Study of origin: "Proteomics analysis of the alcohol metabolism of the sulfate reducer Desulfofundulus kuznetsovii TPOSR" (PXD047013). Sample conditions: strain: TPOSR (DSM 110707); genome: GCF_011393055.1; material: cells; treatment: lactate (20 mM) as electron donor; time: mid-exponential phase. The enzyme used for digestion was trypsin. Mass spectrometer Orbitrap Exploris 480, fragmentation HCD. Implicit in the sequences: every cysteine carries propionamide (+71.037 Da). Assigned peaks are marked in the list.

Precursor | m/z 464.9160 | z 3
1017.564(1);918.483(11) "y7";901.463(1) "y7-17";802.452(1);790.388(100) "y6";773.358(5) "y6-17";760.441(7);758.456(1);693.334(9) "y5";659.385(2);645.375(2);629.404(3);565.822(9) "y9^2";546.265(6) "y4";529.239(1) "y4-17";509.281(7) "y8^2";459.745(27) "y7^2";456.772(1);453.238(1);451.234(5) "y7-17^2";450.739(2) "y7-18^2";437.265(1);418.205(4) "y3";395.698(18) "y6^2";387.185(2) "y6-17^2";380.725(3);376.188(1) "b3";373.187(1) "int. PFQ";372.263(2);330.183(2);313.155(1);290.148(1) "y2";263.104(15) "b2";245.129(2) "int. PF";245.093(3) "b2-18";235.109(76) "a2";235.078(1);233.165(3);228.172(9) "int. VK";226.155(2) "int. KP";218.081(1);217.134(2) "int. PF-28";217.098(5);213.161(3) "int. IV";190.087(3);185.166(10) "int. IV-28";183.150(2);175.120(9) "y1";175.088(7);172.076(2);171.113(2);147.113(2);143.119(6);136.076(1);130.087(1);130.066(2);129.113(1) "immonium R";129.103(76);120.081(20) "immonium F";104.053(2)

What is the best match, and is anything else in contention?
* DFIVKPFQQDR, 0.99

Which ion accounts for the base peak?
m/z 790.388 is identified as y6, representing the last 6 residues (PFQQDR), charge 1+.

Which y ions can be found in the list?
y1, y2, y3, y4, y5, y6, y7, y8 and y9.